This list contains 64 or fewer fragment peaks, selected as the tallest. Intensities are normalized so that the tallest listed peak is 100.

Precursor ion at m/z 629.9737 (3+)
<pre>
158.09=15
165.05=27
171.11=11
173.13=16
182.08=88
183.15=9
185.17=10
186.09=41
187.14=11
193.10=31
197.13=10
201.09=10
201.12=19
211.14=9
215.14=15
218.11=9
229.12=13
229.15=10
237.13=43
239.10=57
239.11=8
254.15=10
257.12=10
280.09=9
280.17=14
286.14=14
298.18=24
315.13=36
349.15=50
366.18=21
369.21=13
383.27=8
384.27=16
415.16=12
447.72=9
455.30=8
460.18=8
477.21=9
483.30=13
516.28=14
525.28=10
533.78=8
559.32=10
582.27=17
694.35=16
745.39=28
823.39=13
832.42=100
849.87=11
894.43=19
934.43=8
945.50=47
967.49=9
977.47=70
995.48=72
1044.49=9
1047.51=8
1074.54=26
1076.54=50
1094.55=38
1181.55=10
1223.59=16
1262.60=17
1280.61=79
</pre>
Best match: VHEKAEEATVEGLQQGY, 0.99
Modifications: none | Precursor error: -0.9 ppm | Bond coverage: 11 of 16 | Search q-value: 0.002 | Protein match: ATP-dependent RNA helicase (B0511.6, O61815) | Position in protein: 277-293 | Protein's organism: Caenorhabditis elegans | Observed mass: 1886.899 Da | Specificity: one end was not made by the enzyme | Residues the ladder does not order: V1-H2, K4-E6, L13-Q15
Matched peaks: 158.09: QG-CO internal, 171.11: GL internal, 173.13: TV-CO internal, 182.08: y1, 186.09: QG internal, 201.09: AE internal, 201.12: TV internal, 229.12: VE internal, 237.13: b2, 239.10: y2, 257.12: QQ internal, 286.14: VEG internal, 349.15: y3-H2O, 366.18: b3, 447.72: b8++, 477.21: y4-H2O, 694.35: b6, 823.39: b7, 894.43: b8, 967.49: a9, 977.47: b9-H2O, 995.48: b9, 1047.51: y10-H2O, 1076.54: b10-H2O, 1094.55: b10, 1223.59: b11, 1262.60: b12-H2O, 1280.61: b12

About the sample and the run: In terms of species, the sample is from Caenorhabditis elegans. Enzyme used for proteolysis: chymotrypsin.